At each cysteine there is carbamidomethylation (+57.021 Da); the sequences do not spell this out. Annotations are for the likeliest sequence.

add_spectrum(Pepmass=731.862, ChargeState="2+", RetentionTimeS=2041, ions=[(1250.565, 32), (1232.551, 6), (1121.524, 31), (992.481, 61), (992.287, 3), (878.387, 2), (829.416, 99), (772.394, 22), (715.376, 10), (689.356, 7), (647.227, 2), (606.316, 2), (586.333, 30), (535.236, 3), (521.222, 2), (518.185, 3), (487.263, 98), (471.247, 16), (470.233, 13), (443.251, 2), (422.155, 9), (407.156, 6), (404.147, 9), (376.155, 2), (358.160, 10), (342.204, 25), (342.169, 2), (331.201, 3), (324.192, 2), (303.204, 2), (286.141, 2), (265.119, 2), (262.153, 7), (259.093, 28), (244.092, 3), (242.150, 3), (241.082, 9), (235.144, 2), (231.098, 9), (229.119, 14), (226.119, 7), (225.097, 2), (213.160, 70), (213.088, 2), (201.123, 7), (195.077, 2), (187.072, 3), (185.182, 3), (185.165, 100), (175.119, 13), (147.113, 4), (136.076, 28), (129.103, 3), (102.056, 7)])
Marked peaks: y1 +R (175.119); y2 +S (262.153); y4 +PQ (487.263); y5 +V (586.333); y6 +E (715.376); y7 +G (772.394); y8 +G (829.416); y9 +Y (992.481); y10 +E (1121.524); y11 +E (1250.565); b2 +LV (213.160); b3 +E (342.204); b4 +E (471.247); y4-NH3 (470.233); y11-H2O (1232.551); b3-H2O (324.192); a2 (185.165); a4 (443.251); GE internal (187.072); VE-CO internal (201.123); PQ internal (226.119); VE internal (229.119); EE-CO internal (231.098); EE-H2O internal (241.082); GGE internal (244.092); EE internal (259.093); GEV internal (286.141); VEE internal (358.160); EEY-H2O internal (404.147); EYGG internal (407.156); EEY internal (422.155); VEEY internal (521.222); Imm-E (102.056); Imm-Y (136.076)
Peptide call: LVEEYGGEVPQSR (prob. 0.99)
Modified residues: none; Chemical formula: C63H99N17O23; Intensity explained: 93%; Cleavages seen: 10 of 12; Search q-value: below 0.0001; Protein: Endonuclease III (nth, A1B613); Protein positions: 108-120; Protein's organism: Paracoccus denitrificans; Neutral mass: 1461.709 Da

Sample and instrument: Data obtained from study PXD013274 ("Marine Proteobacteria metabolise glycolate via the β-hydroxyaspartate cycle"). The sample comes from Paracoccus denitrificans PD1222. Experimental condition: strain: PD1222; material: cells; time: mid-exponential phase; extract: SDS lysate, tryptic peptides (SP3). Peptides were produced with trypsin as the protease. The mass spectrometer was Q Exactive.